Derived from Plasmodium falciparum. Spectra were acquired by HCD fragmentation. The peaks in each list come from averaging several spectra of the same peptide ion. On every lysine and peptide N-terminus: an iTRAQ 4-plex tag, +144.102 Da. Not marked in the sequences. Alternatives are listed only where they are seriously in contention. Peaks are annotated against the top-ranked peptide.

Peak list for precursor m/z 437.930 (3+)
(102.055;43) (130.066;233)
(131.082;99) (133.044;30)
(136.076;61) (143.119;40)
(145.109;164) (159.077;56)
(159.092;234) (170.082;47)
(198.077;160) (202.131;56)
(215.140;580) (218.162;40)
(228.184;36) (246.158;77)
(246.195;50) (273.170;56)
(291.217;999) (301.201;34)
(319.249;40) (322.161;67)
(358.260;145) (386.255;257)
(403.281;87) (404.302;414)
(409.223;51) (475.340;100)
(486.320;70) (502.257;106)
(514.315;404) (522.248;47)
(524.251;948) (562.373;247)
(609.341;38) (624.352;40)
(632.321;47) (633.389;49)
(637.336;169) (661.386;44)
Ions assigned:
- 291.217: y1
- 404.302: y2
- 475.340: y3
- 562.373: y4
- 246.158: b1
- 409.223: b2
- 524.251: b3
- 637.336: b4
- 218.162: a1
- 609.341: a4
- 131.082: SA-28 internal
- 159.077: SA internal
- 136.076: immonium Y
- 145.109: tag ion
Putative peptide: TYDIISALK
How sure: 0.99
PTMs: only the fixed ones
Molecular formula: C55[13C]6H102N12[15N]2O17
Calculated mass: 1310.7689 Da
Share of listed intensity explained: 54%
Bonds covered: 8 of 8